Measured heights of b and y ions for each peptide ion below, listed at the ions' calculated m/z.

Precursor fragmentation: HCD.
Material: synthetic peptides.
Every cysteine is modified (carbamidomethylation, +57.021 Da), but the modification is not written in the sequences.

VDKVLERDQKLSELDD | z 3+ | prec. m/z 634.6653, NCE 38
134.045/680 [y1]
215.103/280 [b2]
249.072/1000 [y2]
343.198/390 [b3]
362.156/170 [y3]
442.266/460 [b4]
478.264/30 [b8^2]
491.198/30 [y4]
542.293/80 [b9^2]
555.350/60 [b5]
578.230/30 [y5]
606.341/190 [b10^2]
609.802/30 [y10^2]
662.883/160 [b11^2]
674.323/40 [y11^2]
684.393/30 [b6]
706.399/170 [b12^2]
730.865/180 [y12^2]
770.920/100 [b13^2]
780.399/220 [y13^2]
819.409/40 [y7]
844.447/120 [y14^2]
884.976/30 [b15^2]
901.960/80 [y15^2]
947.468/40 [y8]
955.521/110 [b8]
1083.579/80 [b9]
1211.674/30 [b10]
1218.596/20 [y10]
1460.723/30 [y12]

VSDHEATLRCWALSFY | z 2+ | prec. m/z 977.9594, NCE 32
182.081/140 [y1]
187.108/30 [b2]
329.150/320 [y2]
416.182/60 [y3]
439.194/320 [b4]
505.257/20 [b9^2]
529.266/20 [y4]
568.236/400 [b5]
585.272/150 [b10^2]
639.273/160 [b6]
678.312/390 [b11^2]
713.830/1000 [b12^2]
770.372/470 [b13^2]
813.888/330 [b14^2]
827.396/60 [y13^2]
853.405/40 [b8]
887.422/40 [b15^2]
1009.506/90 [b9]
1102.514/120 [y8]
1169.537/40 [b10]
1215.598/80 [y9]
1316.646/160 [y10]
1355.616/60 [b11]
1387.683/230 [y11]
1426.653/130 [b12]
1516.725/150 [y12]
1539.737/70 [b13]
1626.769/30 [b14]

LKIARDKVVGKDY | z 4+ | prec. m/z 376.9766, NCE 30
182.081/390 [y1]
242.186/200 [b2]
275.848/20 [b7^3]
291.150/90 [y5^2]
297.108/270 [y2]
308.871/60 [b8^3]
340.684/30 [y6^2]
341.894/30 [b9^3]
349.221/50 [b6^2]
355.270/50 [b3]
384.212/30 [y10^3]
403.599/30 [b11^3]
404.732/40 [y7^2]
413.269/160 [b7^2]
421.907/390 [y11^3]
425.203/220 [y3]
441.942/50 [b12^3]
462.803/170 [b8^2]
464.605/600 [y12^3]
482.225/1000 [y4]
575.814/590 [y10^2]
581.293/640 [y5]
604.896/20 [b11^2]
632.356/500 [y11^2]
680.361/50 [y6]
697.436/20 [b6]
808.456/20 [y7]
825.531/30 [b7]

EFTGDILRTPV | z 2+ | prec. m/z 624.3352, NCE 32
215.139/510 [y2]
277.118/210 [b2]
316.187/120 [y3]
349.732/10 [y6^2]
378.166/20 [b3]
472.288/410 [y4]
550.214/20 [b5]
585.372/700 [y5]
698.456/510 [y6]
813.483/350 [y7]
870.504/840 [y8]
932.484/110 [b8]
971.552/1000 [y9]
1033.531/80 [b9]
1118.620/20 [y10]